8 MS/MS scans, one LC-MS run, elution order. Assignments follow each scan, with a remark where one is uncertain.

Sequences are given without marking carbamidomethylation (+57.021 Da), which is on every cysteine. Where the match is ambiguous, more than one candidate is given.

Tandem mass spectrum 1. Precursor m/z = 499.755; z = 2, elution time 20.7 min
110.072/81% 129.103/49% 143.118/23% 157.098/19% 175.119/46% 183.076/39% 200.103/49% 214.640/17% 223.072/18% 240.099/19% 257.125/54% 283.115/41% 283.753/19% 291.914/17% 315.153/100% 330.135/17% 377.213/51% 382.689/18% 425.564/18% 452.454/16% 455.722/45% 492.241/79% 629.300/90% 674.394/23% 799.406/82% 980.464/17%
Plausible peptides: unidentified

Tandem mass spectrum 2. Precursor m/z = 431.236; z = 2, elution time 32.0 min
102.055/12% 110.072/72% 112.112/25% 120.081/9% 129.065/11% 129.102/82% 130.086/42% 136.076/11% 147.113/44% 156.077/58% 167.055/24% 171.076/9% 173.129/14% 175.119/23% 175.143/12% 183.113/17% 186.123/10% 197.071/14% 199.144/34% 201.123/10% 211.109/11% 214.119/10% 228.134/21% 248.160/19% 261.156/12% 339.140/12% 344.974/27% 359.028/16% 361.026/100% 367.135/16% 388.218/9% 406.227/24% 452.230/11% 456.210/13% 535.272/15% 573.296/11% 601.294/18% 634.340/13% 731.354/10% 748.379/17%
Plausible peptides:
- INVEGTTK, 95%
Bonds covered: 6 of 7; Order not fixed by the main ion series: G5-T6
Fragment assignments:
mz,ion
102.06,Imm-E
129.10,y1-H2O+
130.09,y1-NH3+
147.11,y1+
211.11,b2-NH3+
228.13,b2+
248.16,y2+
388.22,y4-H2O+
406.23,y4+
535.27,y5+
634.34,y6+
731.35,y7-NH3+
748.38,y7+

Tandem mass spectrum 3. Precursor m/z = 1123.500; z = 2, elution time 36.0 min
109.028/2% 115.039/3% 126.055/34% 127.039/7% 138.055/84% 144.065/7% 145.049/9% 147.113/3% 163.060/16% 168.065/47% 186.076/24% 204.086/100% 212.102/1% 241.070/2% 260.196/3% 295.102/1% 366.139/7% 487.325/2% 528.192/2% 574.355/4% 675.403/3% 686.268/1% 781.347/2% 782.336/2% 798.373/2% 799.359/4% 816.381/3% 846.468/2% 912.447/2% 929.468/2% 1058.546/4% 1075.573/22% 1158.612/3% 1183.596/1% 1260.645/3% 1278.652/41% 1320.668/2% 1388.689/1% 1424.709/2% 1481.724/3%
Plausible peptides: unidentified

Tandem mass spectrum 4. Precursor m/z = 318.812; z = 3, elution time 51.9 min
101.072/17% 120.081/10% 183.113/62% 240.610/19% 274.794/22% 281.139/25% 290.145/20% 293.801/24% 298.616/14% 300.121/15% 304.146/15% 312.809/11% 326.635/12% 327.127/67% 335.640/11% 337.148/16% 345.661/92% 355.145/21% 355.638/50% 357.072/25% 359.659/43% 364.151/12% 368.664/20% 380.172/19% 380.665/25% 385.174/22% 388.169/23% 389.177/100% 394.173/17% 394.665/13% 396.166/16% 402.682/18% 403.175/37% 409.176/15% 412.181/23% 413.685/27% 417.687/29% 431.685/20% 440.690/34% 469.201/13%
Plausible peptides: not identified

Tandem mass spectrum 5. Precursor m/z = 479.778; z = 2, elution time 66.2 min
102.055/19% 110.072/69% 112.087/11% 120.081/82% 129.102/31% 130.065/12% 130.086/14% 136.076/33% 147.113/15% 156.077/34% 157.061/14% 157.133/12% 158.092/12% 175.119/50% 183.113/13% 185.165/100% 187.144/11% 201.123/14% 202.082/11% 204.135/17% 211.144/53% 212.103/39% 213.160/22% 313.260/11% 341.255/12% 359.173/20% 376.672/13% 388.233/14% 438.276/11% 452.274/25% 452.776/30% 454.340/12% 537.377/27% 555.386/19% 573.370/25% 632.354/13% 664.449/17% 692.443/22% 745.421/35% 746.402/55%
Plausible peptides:
- LVNMLVNR, 70%
Fragment assignments:
mz,ion
112.09,Imm-R-NH3
158.09,y1-NH3+
175.12,y1+
185.17,a2+
213.16,b2+
359.17,internal-NML
388.23,y3+
632.35,y5+
746.40,y6+

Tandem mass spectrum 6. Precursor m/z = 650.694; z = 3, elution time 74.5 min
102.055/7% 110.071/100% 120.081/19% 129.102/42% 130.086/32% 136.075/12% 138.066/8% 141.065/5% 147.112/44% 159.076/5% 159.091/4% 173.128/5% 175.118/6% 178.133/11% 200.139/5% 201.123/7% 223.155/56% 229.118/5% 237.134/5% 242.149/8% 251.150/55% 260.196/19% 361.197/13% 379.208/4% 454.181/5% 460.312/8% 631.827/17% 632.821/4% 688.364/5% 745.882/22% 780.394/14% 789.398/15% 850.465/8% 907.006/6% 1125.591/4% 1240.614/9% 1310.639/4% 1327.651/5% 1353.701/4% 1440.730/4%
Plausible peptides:
- HLQLAVRGDEELDTLIK, 90%
Bonds covered: 6 of 16; Order not fixed by the main ion series: L4-T14
Fragment assignments:
mz,ion
102.06,Imm-E
110.07,Imm-H
129.10,y1-H2O+
130.09,y1-NH3+
147.11,y1+
201.12,internal-LD-CO
223.16,a2+
229.12,internal-LD
242.15,internal-LQ
251.15,b2+
260.20,y2+
361.20,b3-H2O+
379.21,b3+
780.39,b14-H2O++
789.40,b14++
850.47,y15++
907.01,y16++

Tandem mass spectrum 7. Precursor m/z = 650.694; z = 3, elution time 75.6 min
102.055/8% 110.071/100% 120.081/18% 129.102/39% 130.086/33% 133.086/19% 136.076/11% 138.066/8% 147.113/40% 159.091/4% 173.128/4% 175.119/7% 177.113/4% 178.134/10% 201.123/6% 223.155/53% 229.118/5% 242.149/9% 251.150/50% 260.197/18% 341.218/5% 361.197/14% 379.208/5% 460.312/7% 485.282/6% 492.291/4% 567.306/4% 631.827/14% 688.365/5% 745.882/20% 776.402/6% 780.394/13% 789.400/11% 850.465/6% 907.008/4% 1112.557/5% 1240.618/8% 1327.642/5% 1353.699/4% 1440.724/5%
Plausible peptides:
- HLQLAVRGDEELDTLIK, 90%
Bonds covered: 7 of 16; Order not fixed by the main ion series: A5-T14
Fragment assignments:
mz,ion
102.06,Imm-E
110.07,Imm-H
129.10,y1-H2O+
130.09,y1-NH3+
147.11,y1+
201.12,internal-LD-CO
223.16,a2+
229.12,internal-LD
242.15,internal-LQ
251.15,b2+
260.20,y2+
361.20,b3-H2O+
379.21,b3+
492.29,b4+
780.39,b14-H2O++
789.40,b14++
850.47,y15++
907.01,y16++

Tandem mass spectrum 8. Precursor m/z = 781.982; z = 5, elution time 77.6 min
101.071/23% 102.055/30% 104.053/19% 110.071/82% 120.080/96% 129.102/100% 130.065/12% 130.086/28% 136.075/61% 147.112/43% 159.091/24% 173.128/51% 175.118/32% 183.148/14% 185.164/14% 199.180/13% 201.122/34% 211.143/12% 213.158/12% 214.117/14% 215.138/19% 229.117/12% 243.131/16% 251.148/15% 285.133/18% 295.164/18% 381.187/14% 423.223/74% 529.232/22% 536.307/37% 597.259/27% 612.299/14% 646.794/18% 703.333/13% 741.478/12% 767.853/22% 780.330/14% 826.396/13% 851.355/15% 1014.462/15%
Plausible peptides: none found

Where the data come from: Origin (species): Arabidopsis thaliana. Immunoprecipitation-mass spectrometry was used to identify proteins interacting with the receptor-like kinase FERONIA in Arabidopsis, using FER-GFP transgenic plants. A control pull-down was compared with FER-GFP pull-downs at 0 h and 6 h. Digestion protease: trypsin. For these measurements the instrument was Q Exactive Plus and fragmentation was done by HCD.